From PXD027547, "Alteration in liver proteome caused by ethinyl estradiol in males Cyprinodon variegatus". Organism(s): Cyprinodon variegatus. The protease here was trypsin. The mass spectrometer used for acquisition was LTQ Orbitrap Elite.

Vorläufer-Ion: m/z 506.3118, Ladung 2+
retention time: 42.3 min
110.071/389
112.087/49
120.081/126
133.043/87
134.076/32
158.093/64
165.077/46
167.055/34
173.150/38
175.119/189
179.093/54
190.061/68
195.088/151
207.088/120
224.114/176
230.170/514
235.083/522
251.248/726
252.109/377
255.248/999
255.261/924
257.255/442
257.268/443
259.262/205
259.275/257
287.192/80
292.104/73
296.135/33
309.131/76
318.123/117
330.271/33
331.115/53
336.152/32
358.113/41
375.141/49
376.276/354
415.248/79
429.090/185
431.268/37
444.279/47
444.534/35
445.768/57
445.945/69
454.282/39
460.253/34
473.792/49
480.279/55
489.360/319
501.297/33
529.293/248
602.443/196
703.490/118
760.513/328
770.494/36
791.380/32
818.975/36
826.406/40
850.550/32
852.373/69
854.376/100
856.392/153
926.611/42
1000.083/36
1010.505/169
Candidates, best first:
* NHGTLLK[TMT6plex] | confident, 98%
Modifications: a TMT 6/10/11-plex tag on K7; Molecular formula: C42[13C]4H79N12[15N]O12; Theoretical neutral mass: 1010.6076 Da; Error: +1.5 ppm; Cleavages seen: 5 of 6; Precursor neutral mass: 1010.609 Da
Fragment annotation:
- imm H, 110.07
- a2, 224.11
- intact tag, 230.17
- b2-NH3, 235.08
- b2, 252.11
- b3-NH3, 292.10
- internal HGT, 296.14
- b3, 309.13
- y1, 376.28
- y2, 489.36
- y3, 602.44
- y4, 703.49
- y5, 760.51